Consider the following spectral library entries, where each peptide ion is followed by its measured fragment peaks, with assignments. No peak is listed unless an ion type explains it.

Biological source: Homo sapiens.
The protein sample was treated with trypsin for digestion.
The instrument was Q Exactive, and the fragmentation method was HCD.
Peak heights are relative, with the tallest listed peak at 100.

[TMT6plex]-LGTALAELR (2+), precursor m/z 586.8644
158.093 17 y1-NH3
175.119 67 y1
201.087 3 AE internal
230.170 100 cleaved tag
271.177 18 y2-NH3
288.203 70 y2
315.260 22 a1
343.255 24 b1
372.280 4 a2
400.276 18 b2
488.282 7 y4
501.324 18 b3
572.362 36 b4
577.855 3 parent-H2O^2+
657.451 3 a5
672.405 3 y6
685.446 42 b5
756.482 33 b6
773.458 10 y7
830.475 24 y8
857.531 9 a7
885.526 41 b7
ID confidence: 99%

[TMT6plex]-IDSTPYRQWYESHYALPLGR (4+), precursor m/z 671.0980
136.076 55 Imm-Y
158.093 14 y1-NH3
159.092 12 Imm-W
175.119 79 y1
183.149 26 LP-CO internal
211.145 17 LP internal
225.099 15 SH internal
230.171 40 cleaved tag
235.108 12 YA internal
315.260 9 a1
328.198 9 y3-NH3
343.254 16 b1
425.250 27 y4-NH3
442.278 100 y4
458.282 45 b2
531.794 12 b7^2+
545.315 13 b3
555.362 39 y5
626.399 97 y6
646.362 22 b4
688.863 30 b9^2+
770.392 33 b10^2+
789.462 78 y7
834.915 93 b11^2+
869.427 39 b12-H2O^2+
878.431 86 b12^2+
946.959 12 b13^2+
ID confidence: 99%

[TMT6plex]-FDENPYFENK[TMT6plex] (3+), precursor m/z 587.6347
120.081 23 Imm-F
136.076 7 Imm-Y
230.170 53 cleaved tag
233.129 13 PY-CO internal
261.123 2 PY internal
349.243 5 a1
376.276 20 y1
377.238 12 b1
473.293 6 y2-NH3
490.319 30 y2
492.267 29 b2
593.314 8 a3
601.350 5 y3-H2O
619.362 26 y3
621.309 36 b3
707.356 22 a4
718.326 5 b4-NH3
735.351 100 b4
766.429 32 y4
832.405 5 b5
929.492 3 y5
967.475 4 a6
995.468 4 b6
ID confidence: 99%

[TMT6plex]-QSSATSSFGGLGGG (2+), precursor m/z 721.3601
120.081 76 Imm-F
133.061 6 y2
143.118 8 GL-CO internal
171.113 16 GL internal
190.082 18 y3
205.097 17 FG internal
207.113 6 SF-CO internal
228.134 17 GGL internal
230.170 100 cleaved tag
235.108 14 SF internal
262.118 19 FGG internal
285.155 7 y4-H2O
303.167 6 y4
330.234 14 a1
358.229 30 b1
445.260 22 b2
504.299 6 a3
514.284 6 b3-H2O
532.293 43 b3
575.334 16 a4
603.330 81 b4
676.380 14 a5
686.365 20 b5-H2O
704.378 69 b5
763.414 14 a6
773.398 36 b6-H2O
791.410 53 b6
850.443 16 a7
860.431 81 b7-H2O
878.443 64 b7
997.515 12 a8
1025.510 7 b8
1082.528 29 b9
1111.557 5 a10
1139.555 95 b10
ID confidence: 99%

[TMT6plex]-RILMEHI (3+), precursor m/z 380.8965
132.102 18 y1
193.639 23 b1^2+
230.170 71 cleaved tag
250.180 4 b2^2+
269.161 13 y2
306.723 25 b3^2+
372.243 40 b4^2+
386.271 14 b1
398.149 4 MEH internal
436.765 100 b5^2+
482.328 37 b2-NH3
505.293 4 b6^2+
584.444 3 a3
595.413 43 b3-NH3
612.439 10 b3
715.485 17 a4
726.454 11 b4-NH3
743.480 23 b4
844.528 34 a5
855.496 5 b5-NH3
872.522 29 b5
ID confidence: 98%